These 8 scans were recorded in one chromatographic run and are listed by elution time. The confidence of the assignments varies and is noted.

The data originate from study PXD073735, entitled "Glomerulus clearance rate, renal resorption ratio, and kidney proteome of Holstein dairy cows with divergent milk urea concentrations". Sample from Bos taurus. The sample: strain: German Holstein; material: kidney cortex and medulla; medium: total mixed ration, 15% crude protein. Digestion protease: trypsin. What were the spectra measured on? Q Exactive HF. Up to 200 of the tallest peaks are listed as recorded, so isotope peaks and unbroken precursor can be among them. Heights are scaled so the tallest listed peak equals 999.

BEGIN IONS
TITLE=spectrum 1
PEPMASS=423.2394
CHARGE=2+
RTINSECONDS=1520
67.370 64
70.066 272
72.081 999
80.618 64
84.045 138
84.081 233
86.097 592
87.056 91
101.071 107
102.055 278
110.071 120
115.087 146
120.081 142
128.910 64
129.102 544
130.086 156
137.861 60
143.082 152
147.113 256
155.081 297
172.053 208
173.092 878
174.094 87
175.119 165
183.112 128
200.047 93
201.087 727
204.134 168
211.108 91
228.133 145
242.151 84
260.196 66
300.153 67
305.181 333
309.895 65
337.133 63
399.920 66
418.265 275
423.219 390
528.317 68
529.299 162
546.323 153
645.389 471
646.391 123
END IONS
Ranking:
  AEVQLTGK, probability 0.99
Precursor mass error: -1.4 ppm | Share of listed intensity explained: 72% | Backbone bonds with an ion: 6 of 7 | Residues the ladder does not order: A1-E2
Matched peaks: y1 +K = 147.113, y2 +G = 204.134, y3 +T = 305.181, y4 +L = 418.265, y5 +Q = 546.323, y6 +V = 645.389, b2 +AE = 201.087, b3 +V = 300.153, y1-H2O = 129.102, y1-NH3 = 130.086, y5-H2O = 528.317, y5-NH3 = 529.299, a2 = 173.092, int(VQ) = 228.133, int(QL) = 242.151, imm V = 72.081, imm E-H2O = 84.045, imm K-NH3 = 84.081, imm L/I = 86.097, imm Q = 101.071, imm E = 102.055, a2 iso1 = 174.094, y6 iso1 = 646.391

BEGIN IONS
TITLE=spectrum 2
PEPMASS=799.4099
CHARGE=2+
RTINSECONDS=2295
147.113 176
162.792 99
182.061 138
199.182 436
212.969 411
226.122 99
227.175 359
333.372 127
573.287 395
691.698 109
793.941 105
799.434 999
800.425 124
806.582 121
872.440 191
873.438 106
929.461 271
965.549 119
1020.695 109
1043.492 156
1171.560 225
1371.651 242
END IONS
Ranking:
  IIAEGANGPTTPE[+14.0157]ADK, probability 0.35
  something else, probability 0.65
Matched peaks: y1 +K = 147.113, y5 = 573.287, y8 +PTT = 872.440, y9 +G = 929.461, y10 +N = 1043.492, y12 +GA = 1171.560, y14 +AE = 1371.651, b2 +II = 227.175, a2 = 199.182, y8 iso1 = 873.438

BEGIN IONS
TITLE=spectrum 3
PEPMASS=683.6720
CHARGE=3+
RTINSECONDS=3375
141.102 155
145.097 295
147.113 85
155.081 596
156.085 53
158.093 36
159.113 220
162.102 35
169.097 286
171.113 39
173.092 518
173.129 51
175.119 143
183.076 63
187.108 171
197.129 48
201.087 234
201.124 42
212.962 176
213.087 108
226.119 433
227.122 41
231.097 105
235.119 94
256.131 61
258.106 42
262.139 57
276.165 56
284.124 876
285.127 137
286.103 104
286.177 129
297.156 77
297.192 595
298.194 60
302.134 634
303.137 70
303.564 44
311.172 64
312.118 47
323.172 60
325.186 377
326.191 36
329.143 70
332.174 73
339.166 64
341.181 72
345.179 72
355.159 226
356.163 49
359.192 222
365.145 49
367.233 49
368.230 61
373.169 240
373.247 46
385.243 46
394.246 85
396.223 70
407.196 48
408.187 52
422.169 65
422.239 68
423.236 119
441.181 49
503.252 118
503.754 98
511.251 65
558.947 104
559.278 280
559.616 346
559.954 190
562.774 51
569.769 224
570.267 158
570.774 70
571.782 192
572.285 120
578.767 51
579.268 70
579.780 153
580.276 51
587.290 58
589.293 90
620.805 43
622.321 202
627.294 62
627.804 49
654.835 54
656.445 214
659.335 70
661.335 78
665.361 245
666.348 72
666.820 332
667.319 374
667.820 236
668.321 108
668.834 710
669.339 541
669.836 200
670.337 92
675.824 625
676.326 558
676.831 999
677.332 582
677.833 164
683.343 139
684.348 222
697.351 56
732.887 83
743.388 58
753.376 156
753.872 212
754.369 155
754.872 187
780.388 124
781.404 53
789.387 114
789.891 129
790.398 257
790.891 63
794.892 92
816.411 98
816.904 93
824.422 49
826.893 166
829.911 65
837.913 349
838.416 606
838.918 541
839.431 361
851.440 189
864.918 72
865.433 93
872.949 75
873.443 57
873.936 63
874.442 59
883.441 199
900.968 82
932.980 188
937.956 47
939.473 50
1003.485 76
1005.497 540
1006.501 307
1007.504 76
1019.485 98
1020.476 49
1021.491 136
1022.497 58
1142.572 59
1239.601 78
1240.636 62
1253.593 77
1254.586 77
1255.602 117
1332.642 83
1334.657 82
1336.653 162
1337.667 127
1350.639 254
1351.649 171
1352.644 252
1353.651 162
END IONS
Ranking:
  ATEAPAGVPP[+15.9949]HPQDLEFTR, probability 0.30
  ATEAPAGVPPH[+15.9949]PQDLEFTR, probability 0.15
  ATEAPAGVP[+15.9949]PHPQDLEFTR, probability 0.15
  ATEAPAGVPPHP[+15.9949]QDLEFTR, probability 0.10
  something else, probability 0.30
The fragments leave the site open.
Matched peaks (first sequence): y1 +R = 175.119, y2 +T = 276.165, y3 +F = 423.236, y5 +LE = 665.361, y6 +D = 780.388, y8 +PQ = 1005.497, y8 2+ = 503.252, y9 +H = 1142.572, y9 2+ = 571.782, y10 +P[+15.9949] = 1255.602, y11 +P = 1352.644, y11 2+ = 676.831, y14 2+ +AGV = 790.398, b2 +AT = 173.092, b3 +E = 302.134, b4 +A = 373.169, b8 = 697.351, b18 2+ = 937.956, y1-NH3 = 158.093, y9-H2O 2+ = 562.774, y11-H2O = 1334.657, y15-H2O 2+ = 829.911, y16-H2O 2+ = 865.433, b2-H2O = 155.081, b3-H2O = 284.124, b4-H2O = 355.159, a2 = 145.097, a4 = 345.179, int(PAG) = 226.119, int(APAG) = 297.156, int(PAGV) = 325.186, int(PAGVP) = 422.239, b2-H2O iso1 = 156.085, int(PAG) iso1 = 227.122, b3-H2O iso1 = 285.127, b3 iso1 = 303.137, int(PAGV) iso1 = 326.191, b4-H2O iso1 = 356.163, y8 2+ iso1 = 503.754, y9 2+ iso1 = 572.285, y11 2+ iso1 = 677.332, y11 2+ iso2 = 677.833, y8 iso1 = 1006.501, y8 iso2 = 1007.504, y11 iso1 = 1353.651

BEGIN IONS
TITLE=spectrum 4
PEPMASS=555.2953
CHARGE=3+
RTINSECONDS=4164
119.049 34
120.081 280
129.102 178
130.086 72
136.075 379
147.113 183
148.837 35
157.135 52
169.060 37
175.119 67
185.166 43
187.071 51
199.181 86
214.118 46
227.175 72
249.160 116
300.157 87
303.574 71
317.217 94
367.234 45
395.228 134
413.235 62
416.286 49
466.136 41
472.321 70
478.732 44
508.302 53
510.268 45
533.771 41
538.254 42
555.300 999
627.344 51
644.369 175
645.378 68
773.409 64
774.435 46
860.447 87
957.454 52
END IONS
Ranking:
  EGLLLYNSENNVGLK isolated at M+1, probability 0.99
Share of listed intensity explained: 47% | Backbone bonds with an ion: 9 of 14 | Residues the ladder does not order: E1-G2, L5-N7, G13-L14
Matched peaks: y1 +K = 147.113, y3 +GL = 317.217, y4 +V = 416.286, y6 +NN = 644.369, y7 +E = 773.409, y8 +S = 860.447, b2 +EG = 187.071, b3 +L = 300.157, b4 +L = 413.235, y1-H2O = 129.102, y1-NH3 = 130.086, y6-NH3 = 627.344, y9-NH3 = 957.454, b2-H2O = 169.060, b4-H2O = 395.228, int(LL-CO) = 199.181, int(NV) = 214.118, int(LL) = 227.175, imm Y = 136.075

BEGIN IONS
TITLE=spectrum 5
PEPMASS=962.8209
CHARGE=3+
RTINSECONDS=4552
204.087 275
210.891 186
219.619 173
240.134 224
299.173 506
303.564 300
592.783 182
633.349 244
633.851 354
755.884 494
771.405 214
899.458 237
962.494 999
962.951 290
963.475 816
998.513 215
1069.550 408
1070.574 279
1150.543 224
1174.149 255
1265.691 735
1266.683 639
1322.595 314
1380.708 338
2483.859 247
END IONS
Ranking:
  NALPAAGGAAGSGDGPQLDPVAVQNYAYLK isolated at M+1, probability 0.60
  something else, probability 0.40
Matched peaks: y6 = 771.405, y7 +Q = 899.458, y8 +V = 998.513, y9 +A = 1069.550, y11 +PV = 1265.691, y11 2+ = 633.349, y12 +D = 1380.708, b3 +NAL = 299.173, int(PAA) = 240.134, y11 2+ iso1 = 633.851

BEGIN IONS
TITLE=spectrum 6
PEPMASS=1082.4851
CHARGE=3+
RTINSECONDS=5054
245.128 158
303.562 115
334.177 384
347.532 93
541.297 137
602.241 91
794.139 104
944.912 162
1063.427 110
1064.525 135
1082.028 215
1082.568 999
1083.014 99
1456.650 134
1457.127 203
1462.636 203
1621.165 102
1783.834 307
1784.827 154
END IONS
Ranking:
  DSFHSSPASM[+15.9949]ASLQPTSSDIYRDPFGNPFA, probability 0.35
  something else, probability 0.65
Matched peaks: y3 +PFA = 334.177, y16 = 1783.834, b10 = 1063.427, b14 = 1462.636, b27 2+ = 1456.650, b12-H2O 2+ = 602.241, int(PF) = 245.128, y16 iso1 = 1784.827

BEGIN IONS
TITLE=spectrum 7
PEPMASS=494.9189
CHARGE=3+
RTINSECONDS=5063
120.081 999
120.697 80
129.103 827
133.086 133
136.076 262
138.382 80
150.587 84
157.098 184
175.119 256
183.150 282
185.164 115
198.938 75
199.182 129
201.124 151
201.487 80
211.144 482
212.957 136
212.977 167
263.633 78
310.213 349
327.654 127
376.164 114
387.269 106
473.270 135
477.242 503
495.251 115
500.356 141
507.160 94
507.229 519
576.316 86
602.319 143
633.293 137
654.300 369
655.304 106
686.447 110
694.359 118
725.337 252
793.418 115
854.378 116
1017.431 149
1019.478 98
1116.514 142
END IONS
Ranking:
  GVPLVYEAFNW[+31.9898]R, probability 0.90
Precursor mass error: +3.1 ppm | Share of listed intensity explained: 65% | Backbone bonds with an ion: 8 of 11 | Residues the ladder does not order: G1-V2, P3-L4, N10-W11
Matched peaks: y1 +R = 175.119, y3 +NW[+31.9898] = 507.229, y4 +F = 654.300, y4 2+ = 327.654, y5 +A = 725.337, y6 +E = 854.378, y7 +Y = 1017.431, y8 +V = 1116.514, b2 +GV = 157.098, y2-NH3 = 376.164, a2 = 129.103, int(PL-CO) = 183.150, int(PL) = 211.144, int(VPL) = 310.213, int(PLVYE) = 602.319, imm F = 120.081, imm Y = 136.076, y4 iso1 = 655.304

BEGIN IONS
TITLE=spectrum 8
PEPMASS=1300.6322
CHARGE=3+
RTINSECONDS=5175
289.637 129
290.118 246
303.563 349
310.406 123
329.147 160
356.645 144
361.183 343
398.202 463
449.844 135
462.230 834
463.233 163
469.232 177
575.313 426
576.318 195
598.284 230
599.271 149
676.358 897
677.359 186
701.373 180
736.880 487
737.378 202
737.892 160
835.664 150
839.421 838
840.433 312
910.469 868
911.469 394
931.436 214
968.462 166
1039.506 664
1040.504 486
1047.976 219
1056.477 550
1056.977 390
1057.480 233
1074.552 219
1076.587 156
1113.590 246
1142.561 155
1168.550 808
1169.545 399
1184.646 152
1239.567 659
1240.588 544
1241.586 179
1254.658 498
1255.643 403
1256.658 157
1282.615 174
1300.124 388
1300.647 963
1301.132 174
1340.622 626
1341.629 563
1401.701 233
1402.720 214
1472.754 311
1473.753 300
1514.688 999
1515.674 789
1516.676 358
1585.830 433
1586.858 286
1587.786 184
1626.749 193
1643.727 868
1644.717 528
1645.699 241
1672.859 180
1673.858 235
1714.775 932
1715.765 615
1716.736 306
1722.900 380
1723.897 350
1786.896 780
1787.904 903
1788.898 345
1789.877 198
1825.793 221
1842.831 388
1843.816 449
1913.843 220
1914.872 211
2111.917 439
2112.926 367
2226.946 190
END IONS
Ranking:
  AM[+15.9949]AEINERPIIFALSNPTAQAEC[+71.0371]TAEEAYTLTEGR isolated at M+2, probability 0.98
Share of listed intensity explained: 71% | Backbone bonds with an ion: 23 of 34 | Residues the ladder does not order: A1-A3, E4-R8, P9-I11, P17-T18, E33-R35
Matched peaks: y3 +EGR = 361.183, y4 +T = 462.230, y5 +L = 575.313, y6 +T = 676.358, y7 +Y = 839.421, y8 +A = 910.469, y9 +E = 1039.506, y10 +E = 1168.550, y11 +A = 1239.567, y12 +T = 1340.622, y13 +C[+71.0371] = 1514.688, y14 +E = 1643.727, y15 +A = 1714.775, y16 +Q = 1842.831, y17 +A = 1913.843, y19 +PT = 2111.917, y19 2+ = 1056.477, b3 +AM[+15.9949]A = 290.118, b8 = 931.436, b11 +PII = 1254.658, b12 +F = 1401.701, b12 2+ = 701.373, b13 +A = 1472.754, b13 2+ = 736.880, b14 +L = 1585.830, b15 +S = 1672.859, b16 +N = 1786.896, y16-NH3 = 1825.793, y19-NH3 2+ = 1047.976, y23-NH3 2+ = 1240.588, int(QAE) = 329.147, int(PTAQ) = 398.202, int(PTAQAE) = 598.284, y4 iso1 = 463.233, y5 iso1 = 576.318, y6 iso1 = 677.359, b13 2+ iso1 = 737.378, y8 iso1 = 911.469, y9 iso1 = 1040.504, y19 2+ iso1 = 1056.977, y19 2+ iso2 = 1057.480, y10 iso1 = 1169.545, y12 iso1 = 1341.629, b13 iso1 = 1473.753, y14 iso1 = 1644.717, b15 iso1 = 1673.858, y15 iso1 = 1715.765, b16 iso1 = 1787.904, b16 iso2 = 1788.898, y19 iso1 = 2112.926